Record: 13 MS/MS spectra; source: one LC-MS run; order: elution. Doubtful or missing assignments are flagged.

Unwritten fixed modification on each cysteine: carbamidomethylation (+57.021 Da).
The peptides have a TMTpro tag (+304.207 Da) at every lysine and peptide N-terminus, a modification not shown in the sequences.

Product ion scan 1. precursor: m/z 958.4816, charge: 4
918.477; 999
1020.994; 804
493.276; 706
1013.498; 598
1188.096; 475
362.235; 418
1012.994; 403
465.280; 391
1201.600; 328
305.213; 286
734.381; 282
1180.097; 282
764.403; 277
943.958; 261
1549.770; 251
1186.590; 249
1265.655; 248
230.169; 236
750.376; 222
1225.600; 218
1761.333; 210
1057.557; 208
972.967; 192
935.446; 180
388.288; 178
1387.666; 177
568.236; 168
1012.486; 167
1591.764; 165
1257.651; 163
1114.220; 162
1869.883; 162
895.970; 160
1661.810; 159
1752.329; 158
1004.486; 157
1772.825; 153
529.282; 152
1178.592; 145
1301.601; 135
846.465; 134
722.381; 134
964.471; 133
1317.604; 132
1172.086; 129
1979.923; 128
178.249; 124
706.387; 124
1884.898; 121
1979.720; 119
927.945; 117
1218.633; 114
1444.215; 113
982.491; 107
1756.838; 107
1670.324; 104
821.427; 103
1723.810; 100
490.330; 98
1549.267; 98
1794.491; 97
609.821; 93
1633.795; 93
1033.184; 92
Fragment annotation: 764.40 [y_8], 821.43 [y_9], 918.48 [y_10], 1218.63 [y_13], 609.82 [y_13²⁺], 964.47 [y_21²⁺], 1020.99 [y_22²⁺], 1265.66 [y_24²⁺], 1549.27 [y_31²⁺], 1033.18 [y_31³⁺], 362.24 [b_1], 493.28 [b_2], 734.38 [b_5], 1186.59 [b_11], 1301.60 [b_12], 895.97 [b_14²⁺], 1057.56 [y_11-NH3], 529.28 [y_11-NH3²⁺], 1201.60 [y_13-NH3], 1387.67 [y_15-NH3], 1756.84 [y_19-NH3], 1012.49 [y_22-NH3²⁺], 465.28 [a_2], 706.39 [a_5], 490.33 [int GK], 846.47 [int PGSDGK], 305.21 [whole tag], 1549.77 [y_31²⁺+i]
Best match: GMPGSPGGPGSDGKP(ox)GPPGSQGESGRPGPPGPSGPR (0.40) or GMPGSPGGPGSDGKPGPP(ox)GSQGESGRPGPPGPSGPR (0.40) or GMPGSPGGPGSDGKPGP(ox)PGSQGESGRPGPPGPSGPR (0.05)
Precursor neutral mass: 3829.897 Da

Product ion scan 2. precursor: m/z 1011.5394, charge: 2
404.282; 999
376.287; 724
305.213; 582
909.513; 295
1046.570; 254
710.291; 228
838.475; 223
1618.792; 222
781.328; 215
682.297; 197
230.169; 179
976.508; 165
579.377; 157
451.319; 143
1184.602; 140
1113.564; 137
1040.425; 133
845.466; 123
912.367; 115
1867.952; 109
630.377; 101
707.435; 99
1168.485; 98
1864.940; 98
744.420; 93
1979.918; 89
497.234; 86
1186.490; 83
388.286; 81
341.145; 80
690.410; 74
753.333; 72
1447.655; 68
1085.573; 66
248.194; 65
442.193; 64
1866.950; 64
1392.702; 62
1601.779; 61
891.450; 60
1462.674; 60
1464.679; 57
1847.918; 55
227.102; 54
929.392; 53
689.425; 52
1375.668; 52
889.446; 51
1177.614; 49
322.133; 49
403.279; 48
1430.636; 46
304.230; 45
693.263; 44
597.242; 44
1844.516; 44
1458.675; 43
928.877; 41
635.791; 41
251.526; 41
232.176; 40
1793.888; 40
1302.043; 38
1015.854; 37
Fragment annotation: 451.32 [y_1], 579.38 [y_2], 707.44 [y_3], 838.48 [y_4], 909.51 [y_5], 1046.57 [y_6], 1177.61 [y_7], 1392.70 [y_9], 1618.79 [y_11], 404.28 [b_1], 630.38 [b_3], 744.42 [b_4], 845.47 [b_5], 976.51 [b_6], 1113.56 [b_7], 1184.60 [b_8], 689.43 [y_3-H2O], 690.41 [y_3-NH3], 1375.67 [y_9-NH3], 1601.78 [y_11-NH3], 376.29 [a_1], 1085.57 [a_7], 227.10 [int PE], 341.15 [int PEN], 442.19 [int PENT], 710.29 [int PENTMH], 305.21 [whole tag]
Best match: VPENTMHAMQQK (0.99)
Precursor mass error: -2.0 ppm; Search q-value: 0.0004; Organism: Homo sapiens; Precursor neutral mass: 2021.064 Da

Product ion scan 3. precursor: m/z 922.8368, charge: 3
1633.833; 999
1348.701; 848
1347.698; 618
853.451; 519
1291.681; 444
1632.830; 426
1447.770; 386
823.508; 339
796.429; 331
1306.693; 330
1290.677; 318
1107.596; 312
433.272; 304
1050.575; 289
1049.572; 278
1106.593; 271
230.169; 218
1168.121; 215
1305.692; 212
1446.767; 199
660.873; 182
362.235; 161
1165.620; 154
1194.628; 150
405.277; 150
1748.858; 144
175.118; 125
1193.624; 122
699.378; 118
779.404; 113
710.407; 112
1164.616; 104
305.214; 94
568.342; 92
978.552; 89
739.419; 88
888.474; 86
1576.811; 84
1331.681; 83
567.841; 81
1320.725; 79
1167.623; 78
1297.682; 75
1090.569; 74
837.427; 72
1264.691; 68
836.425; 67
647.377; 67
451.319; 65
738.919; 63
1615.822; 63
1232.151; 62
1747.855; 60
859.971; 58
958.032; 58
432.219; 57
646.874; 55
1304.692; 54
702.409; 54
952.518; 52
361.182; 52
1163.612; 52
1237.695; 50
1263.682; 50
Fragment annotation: 175.12 [y_1], 361.18 [y_3], 432.22 [y_4], 699.38 [y_7], 796.43 [y_8], 853.45 [y_9], 952.52 [y_10], 1049.57 [y_11], 1106.59 [y_12], 1193.62 [y_13], 1290.68 [y_14], 1347.70 [y_15], 1446.77 [y_16], 1632.83 [y_18], 1747.86 [y_19], 1167.62 [y_22²⁺], 362.24 [b_1], 433.27 [b_2], 567.84 [b_6²⁺], 660.87 [b_8²⁺], 710.41 [b_9²⁺], 738.92 [b_10²⁺], 779.40 [y_8-NH3], 836.43 [y_9-NH3], 1194.63 [y_23-NH3²⁺], 405.28 [a_2], 702.41 [int PGKD], 888.47 [int PGKDGE], 305.21 [whole tag], 568.34 [b_6²⁺+i], 739.42 [b_10²⁺+i], 837.43 [y_9-NH3+i], 1050.58 [y_11+i], 1107.60 [y_12+i], 1291.68 [y_14+i], 1348.70 [y_15+i]
Best match: GAPGKDGEVGPSGPVGPPGLAGER (0.99)
Precursor mass error: -2.6 ppm; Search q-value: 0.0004; Organism: Homo sapiens; Precursor neutral mass: 2765.489 Da

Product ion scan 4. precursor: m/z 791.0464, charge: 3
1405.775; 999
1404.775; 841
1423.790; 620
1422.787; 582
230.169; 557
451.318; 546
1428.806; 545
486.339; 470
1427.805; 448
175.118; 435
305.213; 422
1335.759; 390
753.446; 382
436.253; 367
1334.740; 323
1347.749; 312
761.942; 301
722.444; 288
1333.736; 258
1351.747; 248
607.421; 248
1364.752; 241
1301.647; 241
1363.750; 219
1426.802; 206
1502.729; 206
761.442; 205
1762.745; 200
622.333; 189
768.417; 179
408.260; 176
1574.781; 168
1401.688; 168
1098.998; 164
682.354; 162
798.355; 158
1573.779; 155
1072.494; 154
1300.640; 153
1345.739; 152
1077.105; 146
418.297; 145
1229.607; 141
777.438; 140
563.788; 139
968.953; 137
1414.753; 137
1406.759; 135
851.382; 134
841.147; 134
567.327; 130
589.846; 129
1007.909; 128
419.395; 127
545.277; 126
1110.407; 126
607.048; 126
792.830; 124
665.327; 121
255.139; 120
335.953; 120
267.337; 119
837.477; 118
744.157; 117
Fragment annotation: 451.32 [y_1], 607.42 [y_2], 722.44 [y_3], 837.48 [y_4], 1229.61 [y_7], 1300.64 [y_8], 1401.69 [y_9], 1502.73 [y_10], 1573.78 [y_11], 798.36 [b_3], 851.38 [b_4-H2O], 305.21 [whole tag], 1301.65 [y_8+i], 1574.78 [y_11+i]
Best match: M(ox)WCATTANYDDDRK (0.55) or MW(ox)CATTANYDDDRK (0.30)
Organism: Homo sapiens; Precursor neutral mass: 2370.117 Da

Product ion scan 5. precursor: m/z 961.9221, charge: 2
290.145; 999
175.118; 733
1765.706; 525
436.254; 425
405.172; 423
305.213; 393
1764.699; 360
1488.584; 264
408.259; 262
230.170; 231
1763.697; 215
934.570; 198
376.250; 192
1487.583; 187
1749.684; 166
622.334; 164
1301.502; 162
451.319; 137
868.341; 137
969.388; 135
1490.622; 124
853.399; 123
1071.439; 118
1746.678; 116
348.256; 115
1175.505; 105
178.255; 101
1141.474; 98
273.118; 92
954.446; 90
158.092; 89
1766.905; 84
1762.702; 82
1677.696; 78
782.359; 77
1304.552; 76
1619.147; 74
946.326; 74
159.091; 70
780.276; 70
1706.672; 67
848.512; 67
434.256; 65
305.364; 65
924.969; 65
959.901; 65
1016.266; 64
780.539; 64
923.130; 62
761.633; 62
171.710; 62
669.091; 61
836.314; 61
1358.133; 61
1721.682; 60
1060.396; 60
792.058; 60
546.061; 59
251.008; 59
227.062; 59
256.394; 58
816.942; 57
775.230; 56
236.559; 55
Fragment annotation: 175.12 [y_1], 290.15 [y_2], 405.17 [y_3], 868.34 [y_7], 969.39 [y_8], 1141.47 [y_10], 1301.50 [y_11], 1487.58 [y_12], 436.25 [b_1], 622.33 [b_2], 782.36 [b_3], 853.40 [b_4], 954.45 [b_5], 158.09 [y_1-NH3], 273.12 [y_2-NH3], 780.28 [y_6-NH3], 408.26 [a_1], 159.09 [W immonium], 305.21 [whole tag], 1488.58 [y_12+i]
Best match: MWCATTANYDDDR (0.99)
Precursor mass error: +1.9 ppm; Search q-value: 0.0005; Organism: Homo sapiens; Precursor neutral mass: 1921.830 Da

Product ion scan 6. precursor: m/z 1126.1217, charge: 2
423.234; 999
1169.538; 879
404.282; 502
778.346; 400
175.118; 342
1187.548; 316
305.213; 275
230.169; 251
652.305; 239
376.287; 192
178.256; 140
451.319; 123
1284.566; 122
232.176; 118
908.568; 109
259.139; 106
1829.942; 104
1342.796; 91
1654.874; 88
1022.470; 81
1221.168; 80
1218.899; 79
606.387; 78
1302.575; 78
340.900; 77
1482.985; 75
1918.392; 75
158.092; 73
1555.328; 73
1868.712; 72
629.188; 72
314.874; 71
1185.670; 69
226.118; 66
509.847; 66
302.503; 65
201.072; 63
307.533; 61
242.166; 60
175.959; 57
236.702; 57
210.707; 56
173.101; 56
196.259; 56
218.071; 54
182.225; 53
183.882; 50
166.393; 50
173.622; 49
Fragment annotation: 175.12 [y_1], 423.23 [y_3], 652.31 [y_6], 1187.55 [y_10], 1302.58 [y_11], 404.28 [b_1], 158.09 [y_1-NH3], 259.14 [y_2-NH3], 1022.47 [y_9-H2O], 1169.54 [y_10-H2O], 1284.57 [y_11-H2O], 1829.94 [y_13-H2O], 376.29 [a_1], 305.21 [whole tag]
Best match: VIKDFM(ox)IQGGDFTR (0.90)
Precursor mass error: -1.7 ppm; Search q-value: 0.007; Organism: Homo sapiens; Precursor neutral mass: 2250.229 Da

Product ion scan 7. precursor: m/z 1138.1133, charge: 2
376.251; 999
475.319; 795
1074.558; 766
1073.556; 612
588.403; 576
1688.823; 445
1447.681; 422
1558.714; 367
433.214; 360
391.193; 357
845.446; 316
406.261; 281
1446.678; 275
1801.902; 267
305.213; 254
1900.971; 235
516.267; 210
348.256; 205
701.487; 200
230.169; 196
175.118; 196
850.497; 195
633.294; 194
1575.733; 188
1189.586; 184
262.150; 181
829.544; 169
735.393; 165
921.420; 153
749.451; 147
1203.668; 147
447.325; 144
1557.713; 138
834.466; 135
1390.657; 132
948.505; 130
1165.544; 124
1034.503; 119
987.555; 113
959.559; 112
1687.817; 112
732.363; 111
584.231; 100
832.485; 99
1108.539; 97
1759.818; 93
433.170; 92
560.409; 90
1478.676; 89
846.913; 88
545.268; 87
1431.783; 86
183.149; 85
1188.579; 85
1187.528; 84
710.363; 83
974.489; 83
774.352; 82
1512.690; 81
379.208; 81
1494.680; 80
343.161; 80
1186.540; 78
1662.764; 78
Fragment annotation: 175.12 [y_1], 262.15 [y_2], 433.21 [y_4], 633.29 [y_6], 732.36 [y_7], 845.45 [y_8], 974.49 [y_9], 1073.56 [y_10], 1188.58 [y_11], 1446.68 [y_14], 1687.82 [y_16], 376.25 [b_1], 475.32 [b_2], 588.40 [b_3], 701.49 [b_4], 829.54 [b_5], 1557.71 [y_15-NH3], 348.26 [a_1], 447.33 [a_2], 560.41 [a_3], 305.21 [whole tag], 1074.56 [y_10+i], 1447.68 [y_14+i]
Best match: AVILQGSNDVELVAEGNSR (0.99)
Precursor mass error: -0.9 ppm; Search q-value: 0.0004; Organism: Homo sapiens; Precursor neutral mass: 2274.212 Da
Likely also present: TNTNVNCPIECFMPLDVQADREDSRE [z=3] - 391.19 [y_3], 735.39 [b_4], 834.47 [b_5], 948.51 [b_6], 1108.54 [b_7]

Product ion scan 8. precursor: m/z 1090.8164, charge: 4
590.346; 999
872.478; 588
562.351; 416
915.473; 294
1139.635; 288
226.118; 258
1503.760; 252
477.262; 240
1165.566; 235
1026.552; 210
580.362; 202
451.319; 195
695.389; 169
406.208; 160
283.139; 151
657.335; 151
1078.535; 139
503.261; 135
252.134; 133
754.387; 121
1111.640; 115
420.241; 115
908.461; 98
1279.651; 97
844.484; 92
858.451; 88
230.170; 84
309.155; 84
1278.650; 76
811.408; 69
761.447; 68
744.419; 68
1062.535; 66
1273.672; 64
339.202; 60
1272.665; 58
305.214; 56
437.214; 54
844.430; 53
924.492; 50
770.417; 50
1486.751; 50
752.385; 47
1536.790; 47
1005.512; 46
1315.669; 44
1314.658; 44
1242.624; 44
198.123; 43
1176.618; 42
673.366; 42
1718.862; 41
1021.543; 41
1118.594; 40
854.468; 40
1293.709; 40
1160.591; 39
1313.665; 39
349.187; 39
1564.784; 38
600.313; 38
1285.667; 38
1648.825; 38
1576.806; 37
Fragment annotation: 451.32 [y_1], 580.36 [y_2], 695.39 [y_3], 858.45 [y_4], 915.47 [y_5], 1078.54 [y_6], 1165.57 [y_7], 1278.65 [y_8], 1503.76 [y_10], 752.39 [y_10²⁺], 420.24 [b_1], 477.26 [b_2], 590.35 [b_3], 744.42 [b_5], 872.48 [b_6], 1026.55 [b_8], 1139.64 [b_9], 1293.71 [b_11], 854.47 [b_6-H2O], 562.35 [a_3], 844.48 [a_6], 1111.64 [a_9], 198.12 [int QP-CO], 226.12 [int QP], 252.13 [int PGP], 283.14 [int PGQ], 309.16 [int GPPG], 339.20 [int PQL], 349.19 [int PGPP], 406.21 [int PGPPG], 437.21 [int PGQPG], 503.26 [int PGPPGP], 305.21 [whole tag], 1279.65 [y_8+i]
Best match: DGIPGQPGLPGPPGPPGPPGPPGLGGNFAPQLSYGYDEK (0.90)
Precursor mass error: -2.2 ppm; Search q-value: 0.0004; Organism: Homo sapiens; Precursor neutral mass: 4359.236 Da

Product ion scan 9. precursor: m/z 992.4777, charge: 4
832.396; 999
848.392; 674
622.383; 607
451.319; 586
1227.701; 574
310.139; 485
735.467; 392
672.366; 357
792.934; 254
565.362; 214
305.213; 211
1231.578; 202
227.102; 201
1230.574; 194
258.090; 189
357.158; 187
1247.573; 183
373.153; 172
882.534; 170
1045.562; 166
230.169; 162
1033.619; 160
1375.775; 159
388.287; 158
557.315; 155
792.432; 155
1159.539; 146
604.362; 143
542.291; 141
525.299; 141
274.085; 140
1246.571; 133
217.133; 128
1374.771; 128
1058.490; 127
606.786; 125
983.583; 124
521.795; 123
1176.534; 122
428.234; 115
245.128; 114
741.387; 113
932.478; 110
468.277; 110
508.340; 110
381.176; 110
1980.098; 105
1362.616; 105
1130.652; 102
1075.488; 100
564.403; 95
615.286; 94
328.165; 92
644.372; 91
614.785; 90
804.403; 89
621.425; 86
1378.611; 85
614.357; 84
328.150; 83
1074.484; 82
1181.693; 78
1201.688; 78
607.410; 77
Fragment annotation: 451.32 [y_1], 565.36 [y_2], 622.38 [y_3], 735.47 [y_4], 882.53 [y_5], 983.58 [y_6], 1130.65 [y_7], 1227.70 [y_8], 614.36 [y_8²⁺], 1374.77 [y_9], 468.28 [b_1], 525.30 [b_2], 672.37 [b_3], 832.40 [b_4], 1058.49 [b_6], 1159.54 [b_7], 1230.57 [b_8], 557.32 [y_7-NH3²⁺], 644.37 [a_3], 804.40 [a_4], 217.13 [int FP-CO], 227.10 [int PE], 245.13 [int FP], 258.09 [int CP], 310.14 [int PET-H2O], 328.15 [int PET], 357.16 [int PCV], 305.21 [whole tag], 1231.58 [b_8+i], 1375.78 [y_9+i]
Best match: YGFCPETAM(ox)STVGGNSEGAPCVFPFTFLGNK (0.98)
Precursor mass error: -2.7 ppm; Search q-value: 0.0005; Organism: Homo sapiens; Precursor neutral mass: 3965.882 Da

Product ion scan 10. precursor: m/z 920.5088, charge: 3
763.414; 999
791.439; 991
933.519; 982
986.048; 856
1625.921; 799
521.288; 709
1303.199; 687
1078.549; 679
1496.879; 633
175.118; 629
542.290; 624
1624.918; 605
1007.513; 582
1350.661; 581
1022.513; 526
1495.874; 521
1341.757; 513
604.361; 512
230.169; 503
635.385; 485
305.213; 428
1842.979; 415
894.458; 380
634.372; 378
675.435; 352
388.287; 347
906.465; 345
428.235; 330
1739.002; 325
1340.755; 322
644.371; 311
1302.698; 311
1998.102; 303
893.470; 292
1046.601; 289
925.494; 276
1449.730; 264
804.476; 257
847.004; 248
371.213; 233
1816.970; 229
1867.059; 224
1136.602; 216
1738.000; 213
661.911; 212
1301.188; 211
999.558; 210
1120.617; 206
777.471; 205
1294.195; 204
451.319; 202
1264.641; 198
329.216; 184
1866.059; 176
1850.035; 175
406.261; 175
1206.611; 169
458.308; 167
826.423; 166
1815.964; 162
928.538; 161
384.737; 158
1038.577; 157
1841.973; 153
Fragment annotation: 175.12 [y_1], 635.39 [y_5], 893.47 [y_7], 1495.87 [y_10], 1624.92 [y_11], 1738.00 [y_12], 1866.06 [y_13], 406.26 [b_1], 521.29 [b_2], 634.37 [b_3], 763.41 [b_4], 894.46 [b_5], 1022.51 [b_6], 1264.64 [b_8], 1867.06 [b_11], 675.44 [int LKE], 804.48 [int LKEE], 305.21 [whole tag], 1496.88 [y_10+i], 1625.92 [y_11+i], 1739.00 [y_12+i]
Best match: TDLEMQIEGLKEELAYLR (0.99)
Precursor mass error: -1.0 ppm; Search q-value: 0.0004; Organism: Homo sapiens; Precursor neutral mass: 2758.505 Da

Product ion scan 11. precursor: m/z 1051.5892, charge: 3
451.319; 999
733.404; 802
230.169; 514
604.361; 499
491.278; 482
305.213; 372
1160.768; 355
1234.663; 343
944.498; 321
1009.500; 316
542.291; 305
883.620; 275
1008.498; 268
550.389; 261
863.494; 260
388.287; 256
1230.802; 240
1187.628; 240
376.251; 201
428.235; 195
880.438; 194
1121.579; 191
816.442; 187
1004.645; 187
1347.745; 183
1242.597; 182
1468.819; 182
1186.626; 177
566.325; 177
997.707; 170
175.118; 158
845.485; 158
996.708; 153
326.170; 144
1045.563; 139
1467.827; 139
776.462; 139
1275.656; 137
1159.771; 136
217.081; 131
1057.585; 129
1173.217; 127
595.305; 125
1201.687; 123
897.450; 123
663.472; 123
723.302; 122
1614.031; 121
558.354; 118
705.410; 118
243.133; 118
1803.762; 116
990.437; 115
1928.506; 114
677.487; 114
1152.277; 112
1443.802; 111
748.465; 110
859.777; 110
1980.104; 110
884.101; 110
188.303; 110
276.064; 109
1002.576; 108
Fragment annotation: 451.32 [y_1], 883.62 [y_2], 996.71 [y_3], 1159.77 [y_4], 1230.80 [y_5], 376.25 [b_1], 491.28 [b_2], 604.36 [b_3], 733.40 [b_4], 880.44 [b_5], 1008.50 [b_6], 1121.58 [b_7], 816.44 [b_5-CH4SO], 944.50 [b_6-CH4SO], 1057.59 [b_7-CH4SO], 1186.63 [b_8-CH4SO], 705.41 [a_4], 305.21 [whole tag], 997.71 [y_3+i], 1009.50 [b_6+i], 1187.63 [b_8-CH4SO+i]
Best match: ADLEM(ox)QIESLTEELAYLKK (0.99)
Precursor mass error: -1.6 ppm; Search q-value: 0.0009; Organism: Homo sapiens; Precursor neutral mass: 3151.746 Da

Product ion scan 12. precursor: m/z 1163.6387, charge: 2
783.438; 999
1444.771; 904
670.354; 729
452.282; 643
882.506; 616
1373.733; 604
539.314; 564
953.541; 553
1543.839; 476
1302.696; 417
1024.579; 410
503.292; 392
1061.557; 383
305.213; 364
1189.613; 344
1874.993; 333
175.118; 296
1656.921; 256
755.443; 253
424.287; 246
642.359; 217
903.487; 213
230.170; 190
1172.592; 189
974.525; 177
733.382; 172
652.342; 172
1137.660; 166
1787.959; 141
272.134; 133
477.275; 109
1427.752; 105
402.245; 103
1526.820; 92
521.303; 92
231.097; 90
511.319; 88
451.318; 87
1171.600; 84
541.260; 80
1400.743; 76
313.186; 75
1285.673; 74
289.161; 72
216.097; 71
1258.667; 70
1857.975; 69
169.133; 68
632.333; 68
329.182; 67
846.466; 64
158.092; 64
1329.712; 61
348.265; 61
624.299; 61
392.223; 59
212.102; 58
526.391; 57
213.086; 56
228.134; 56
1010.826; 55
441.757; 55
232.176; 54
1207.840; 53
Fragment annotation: 175.12 [y_1], 289.16 [y_2], 402.25 [y_3], 503.29 [y_4], 632.33 [y_5], 733.38 [y_6], 846.47 [y_7], 903.49 [y_8], 974.53 [y_9], 1061.56 [y_10], 1189.61 [y_11], 1302.70 [y_12], 1373.73 [y_13], 1444.77 [y_14], 1543.84 [y_15], 1656.92 [y_16], 1787.96 [y_17], 1874.99 [y_18], 452.28 [b_1], 539.31 [b_2], 670.35 [b_3], 783.44 [b_4], 882.51 [b_5], 953.54 [b_6], 1024.58 [b_7], 1137.66 [b_8], 158.09 [y_1-NH3], 272.13 [y_2-NH3], 1171.60 [y_11-H2O], 1172.59 [y_11-NH3], 1285.67 [y_12-NH3], 1427.75 [y_14-NH3], 1526.82 [y_15-NH3], 1857.98 [y_18-NH3], 521.30 [b_2-H2O], 652.34 [b_3-H2O], 424.29 [a_1], 511.32 [a_2], 642.36 [a_3], 755.44 [a_4], 213.09 [int TE-H2O], 216.10 [int QS], 228.13 [int LN], 231.10 [int TE], 313.19 [int AIQ], 329.18 [int IQS], 305.21 [whole tag]
Best match: FSMLVAAIQSAGLTETLNR (0.99)
Precursor mass error: -2.5 ppm; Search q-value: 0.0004; Organism: Homo sapiens; Precursor neutral mass: 2325.263 Da

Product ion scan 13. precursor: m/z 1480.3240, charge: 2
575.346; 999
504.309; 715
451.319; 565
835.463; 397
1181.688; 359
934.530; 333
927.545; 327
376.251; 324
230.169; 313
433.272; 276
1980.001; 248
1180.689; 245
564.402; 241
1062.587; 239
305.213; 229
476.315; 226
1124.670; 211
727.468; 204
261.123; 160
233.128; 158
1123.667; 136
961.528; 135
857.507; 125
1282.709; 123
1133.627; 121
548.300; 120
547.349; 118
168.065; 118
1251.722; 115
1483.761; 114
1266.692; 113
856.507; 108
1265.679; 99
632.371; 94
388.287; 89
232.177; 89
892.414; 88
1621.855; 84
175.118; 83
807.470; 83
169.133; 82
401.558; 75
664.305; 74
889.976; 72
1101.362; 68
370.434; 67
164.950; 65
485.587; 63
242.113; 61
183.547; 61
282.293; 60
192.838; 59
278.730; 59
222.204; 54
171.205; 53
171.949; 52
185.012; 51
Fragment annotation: 451.32 [y_1], 564.40 [y_2], 727.47 [y_3], 856.51 [y_4], 927.55 [y_5], 1123.67 [y_7], 1180.69 [y_8], 1251.72 [y_9], 376.25 [b_1], 433.27 [b_2], 504.31 [b_3], 575.35 [b_4], 835.46 [b_6], 934.53 [b_7], 1062.59 [b_8], 1133.63 [b_9], 476.32 [a_3], 547.35 [a_4], 807.47 [a_6], 233.13 [int PY-CO], 261.12 [int PY], 305.21 [whole tag]
Best match: AGAAPYVQAFDSLLAGPVAEYLK (0.99)
Precursor mass error: -0.6 ppm; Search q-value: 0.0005; Organism: Homo sapiens; Precursor neutral mass: 2958.633 Da

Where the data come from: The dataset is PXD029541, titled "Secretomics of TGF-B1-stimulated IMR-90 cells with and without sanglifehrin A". The sample was obtained from Homo sapiens. Conditions of this sample: strain: IMR-90; material: lung fibroblast culture supernatant (secretome); method: TMT multiplexed, Orbitrap Fusion Lumos; extract: tryptic peptides. The proteins had been digested by trypsin.